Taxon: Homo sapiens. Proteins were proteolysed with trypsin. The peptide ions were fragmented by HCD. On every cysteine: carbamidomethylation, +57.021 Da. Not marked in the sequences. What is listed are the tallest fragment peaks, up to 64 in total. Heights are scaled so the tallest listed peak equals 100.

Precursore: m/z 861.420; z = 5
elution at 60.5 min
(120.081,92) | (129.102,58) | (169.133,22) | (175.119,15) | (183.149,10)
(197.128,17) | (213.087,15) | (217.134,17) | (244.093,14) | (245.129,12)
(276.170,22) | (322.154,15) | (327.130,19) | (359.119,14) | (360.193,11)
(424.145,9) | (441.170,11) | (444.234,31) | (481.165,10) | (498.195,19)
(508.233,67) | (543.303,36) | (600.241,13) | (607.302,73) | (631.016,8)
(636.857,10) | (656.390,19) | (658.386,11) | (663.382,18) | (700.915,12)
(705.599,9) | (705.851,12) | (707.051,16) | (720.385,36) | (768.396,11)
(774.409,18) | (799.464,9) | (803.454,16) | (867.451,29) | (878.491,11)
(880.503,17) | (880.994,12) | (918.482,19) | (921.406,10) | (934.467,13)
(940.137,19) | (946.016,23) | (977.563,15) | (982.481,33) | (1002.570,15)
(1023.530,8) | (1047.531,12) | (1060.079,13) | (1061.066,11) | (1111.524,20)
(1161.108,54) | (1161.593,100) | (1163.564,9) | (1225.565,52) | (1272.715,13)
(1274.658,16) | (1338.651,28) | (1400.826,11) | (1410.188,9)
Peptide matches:
1. FKGTTKPVNWLKPVYMLDSDPDNNGFINEDFIVWM(ox)R, high
Molecular formula: C198H292N48O56S2; Calculated monoisotopic mass: 4302.0918 Da; Intensity explained: 72%; Bonds covered: 20 of 35; Measured neutral mass: 4302.064 Da; Residues whose order the peaks leave open: F1-K2, G3-K6, P7-L11, P13-Y15, S19-D20, P21-G25
Fragment assignments: 120.081 (imm. F) | 169.133 (internal PV-CO) | 175.119 (y1) | 197.128 (internal PV) | 213.087 (internal DP) | 244.093 (internal NE) | 276.170 (b2) | 322.154 (y2) | 327.130 (internal PDN) | 359.119 (internal NED) | 360.193 (internal PVY) | 441.170 (internal PDNN) | 444.234 (y3-CH4SO) | 498.195 (internal PDNNG) | 508.233 (y3) | 543.303 (y4-CH4SO) | 607.302 (y4) | 631.016 (b16+++) | 636.857 (b11++) | 656.390 (y5-CH4SO) | 663.382 (b6) | 700.915 (b12++) | 707.051 (b18+++) | 720.385 (y5) | 774.409 (b20+++) | 803.454 (y6-CH4SO) | 867.451 (y6) | 880.503 (b15++) | 918.482 (y7-CH4SO) | 940.137 (b25+++) | 946.016 (b16++) | 982.481 (y7) | 1002.570 (b17++) | 1047.531 (y8-CH4SO) | 1060.079 (b18++) | 1111.524 (y8) | 1161.108 (b20++) | 1225.565 (y9) | 1272.715 (b11) | 1274.658 (y10-CH4SO) | 1338.651 (y10)